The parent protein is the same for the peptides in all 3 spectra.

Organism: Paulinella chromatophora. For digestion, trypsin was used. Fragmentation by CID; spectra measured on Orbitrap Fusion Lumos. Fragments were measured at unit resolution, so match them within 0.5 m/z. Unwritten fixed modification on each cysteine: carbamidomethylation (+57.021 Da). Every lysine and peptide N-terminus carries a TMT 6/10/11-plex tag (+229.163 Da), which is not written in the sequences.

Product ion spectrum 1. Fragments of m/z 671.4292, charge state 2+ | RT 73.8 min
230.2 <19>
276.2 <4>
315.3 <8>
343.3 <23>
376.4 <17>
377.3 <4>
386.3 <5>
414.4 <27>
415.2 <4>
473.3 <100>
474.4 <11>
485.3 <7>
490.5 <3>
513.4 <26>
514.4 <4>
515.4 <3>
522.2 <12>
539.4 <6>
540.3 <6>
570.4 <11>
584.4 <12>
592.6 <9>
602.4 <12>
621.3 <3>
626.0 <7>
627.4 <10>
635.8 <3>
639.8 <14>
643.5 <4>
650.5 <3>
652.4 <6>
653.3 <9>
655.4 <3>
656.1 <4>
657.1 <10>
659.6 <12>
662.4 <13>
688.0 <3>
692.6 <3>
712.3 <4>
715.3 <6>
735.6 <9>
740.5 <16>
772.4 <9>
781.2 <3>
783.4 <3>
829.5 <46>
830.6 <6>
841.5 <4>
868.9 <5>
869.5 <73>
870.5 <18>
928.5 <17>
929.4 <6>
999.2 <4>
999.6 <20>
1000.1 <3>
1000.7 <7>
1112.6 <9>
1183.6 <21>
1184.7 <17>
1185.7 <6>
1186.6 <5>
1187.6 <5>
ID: LAVGGLEPK
Est. probability: 99%
Labelled peaks: 376.4 [y1], 473.3 [y2], 602.4 [y3], 772.4 [y5], 829.5 [y6], 928.5 [y7], 999.6 [y8], 343.3 [b1], 414.4 [b2], 513.4 [b3], 570.4 [b4], 627.4 [b5], 740.5 [b6], 869.5 [b7], 584.4 [y3-H2O], 315.3 [a1], 386.3 [a2], 662.4 [prec-H2O²⁺], 377.3 [y1+i], 415.2 [b2+i], 474.4 [y2+i], 514.4 [b3+i], 830.6 [y6+i], 870.5 [b7+i], 929.4 [y7+i]

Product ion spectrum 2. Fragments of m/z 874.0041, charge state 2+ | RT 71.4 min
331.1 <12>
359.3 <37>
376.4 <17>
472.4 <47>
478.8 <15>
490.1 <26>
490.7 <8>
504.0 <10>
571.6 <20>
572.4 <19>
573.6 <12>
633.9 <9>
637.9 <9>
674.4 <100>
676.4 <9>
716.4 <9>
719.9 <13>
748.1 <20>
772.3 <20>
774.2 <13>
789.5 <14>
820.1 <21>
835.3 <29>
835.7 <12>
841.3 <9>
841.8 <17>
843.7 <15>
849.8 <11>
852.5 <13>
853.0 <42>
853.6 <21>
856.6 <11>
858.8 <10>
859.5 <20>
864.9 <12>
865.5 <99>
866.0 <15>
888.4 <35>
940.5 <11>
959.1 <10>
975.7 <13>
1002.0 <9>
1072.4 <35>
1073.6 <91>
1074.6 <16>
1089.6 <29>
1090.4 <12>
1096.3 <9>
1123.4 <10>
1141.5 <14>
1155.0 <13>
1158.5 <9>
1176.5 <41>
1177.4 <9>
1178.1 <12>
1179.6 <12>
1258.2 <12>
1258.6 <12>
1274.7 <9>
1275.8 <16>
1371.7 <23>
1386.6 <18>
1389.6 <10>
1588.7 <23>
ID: ELVSNSVDAINK
Est. probability: 99%
Labelled peaks: 376.4 [y1], 490.1 [y2], 674.4 [y4], 789.5 [y5], 888.4 [y6], 975.7 [y7], 1089.6 [y8], 1176.5 [y9], 1275.8 [y10], 359.3 [b1], 472.4 [b2], 772.3 [b5], 859.5 [b6], 1073.6 [b8], 1371.7 [b11], 1158.5 [y9-H2O], 1258.6 [y10-NH3], 841.3 [b6-H2O], 940.5 [b7-H2O], 331.1 [a1], 864.9 [prec-H2O²⁺], 1074.6 [b8+i], 1090.4 [y8+i], 1177.4 [y9+i]

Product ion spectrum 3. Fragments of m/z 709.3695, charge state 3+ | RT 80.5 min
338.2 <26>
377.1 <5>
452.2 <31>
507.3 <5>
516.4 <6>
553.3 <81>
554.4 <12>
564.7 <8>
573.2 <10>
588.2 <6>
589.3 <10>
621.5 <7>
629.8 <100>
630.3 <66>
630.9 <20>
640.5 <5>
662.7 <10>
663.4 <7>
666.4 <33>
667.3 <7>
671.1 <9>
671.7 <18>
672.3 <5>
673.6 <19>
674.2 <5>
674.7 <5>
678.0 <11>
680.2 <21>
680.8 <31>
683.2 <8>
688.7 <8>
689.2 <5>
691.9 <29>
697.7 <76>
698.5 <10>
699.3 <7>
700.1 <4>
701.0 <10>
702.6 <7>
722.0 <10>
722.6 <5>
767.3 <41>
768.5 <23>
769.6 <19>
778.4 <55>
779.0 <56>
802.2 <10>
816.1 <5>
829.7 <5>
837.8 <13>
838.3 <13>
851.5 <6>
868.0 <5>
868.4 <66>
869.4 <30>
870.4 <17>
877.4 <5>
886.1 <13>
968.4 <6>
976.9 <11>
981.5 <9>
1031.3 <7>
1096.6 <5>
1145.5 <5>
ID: LTTQENDNLTTLTNYR
Est. probability: 99%
Labelled peaks: 338.2 [y2], 452.2 [y3], 553.3 [y4], 666.4 [y5], 767.3 [y6], 868.4 [y7], 981.5 [y8], 662.7 [y11²⁺], 1145.5 [b8], 573.2 [b8²⁺], 629.8 [b9²⁺], 680.8 [b10²⁺], 837.8 [b13²⁺], 976.9 [b15²⁺], 722.0 [b11-H2O²⁺], 778.4 [b12-H2O²⁺], 886.1 [b14-H2O²⁺], 554.4 [y4+i], 667.3 [y5+i], 768.5 [y6+i], 869.4 [y7+i]

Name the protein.
Heat shock protein 90 (htpG, B1X3U9).

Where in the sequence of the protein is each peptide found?
ELVSNSVDAINK (34-45), LTTQENDNLTTLTNYR (393-408), LAVGGLEPK (601-609).

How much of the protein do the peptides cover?
The covered part amounts to 37 of 630 residues (6%).